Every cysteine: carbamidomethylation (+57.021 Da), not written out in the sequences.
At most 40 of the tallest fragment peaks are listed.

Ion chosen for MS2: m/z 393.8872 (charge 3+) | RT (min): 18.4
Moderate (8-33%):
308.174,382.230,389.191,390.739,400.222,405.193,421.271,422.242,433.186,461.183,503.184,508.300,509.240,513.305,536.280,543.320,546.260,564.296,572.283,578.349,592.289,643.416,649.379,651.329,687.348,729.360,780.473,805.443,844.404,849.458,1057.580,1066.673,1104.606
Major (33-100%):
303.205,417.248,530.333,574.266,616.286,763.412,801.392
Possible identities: {"NDGIHIINVGK": 0.99}
Share of listed intensity explained: 36%
Observed mass: 1178.640 Da
Residues whose order the peaks leave open: N1-I4, V9-K11
Fragment matches:
303.205,y(3)
308.174,internal GIH
382.230,y(7)-NH3²⁺
390.739,y(7)²⁺
400.222,y(4)-NH3
417.248,y(4)
513.305,y(5)-NH3
530.333,y(5)
643.416,y(6)
763.412,b(7)
780.473,y(7)

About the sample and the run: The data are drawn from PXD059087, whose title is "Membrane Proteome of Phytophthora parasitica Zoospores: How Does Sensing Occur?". Organism: Phytophthora nicotianae. Sample conditions: material: zoospore flagella membrane fraction; time: zoospore stage; medium: V8 liquid medium, then 2% water agar for 7 days, zoospores released in water; extract: membrane-enriched (Mem-PER), SDS-PAGE gel band in-gel tryptic digest. The peptides result from digestion with trypsin. The experiment used timsTOF Pro as its mass spectrometer.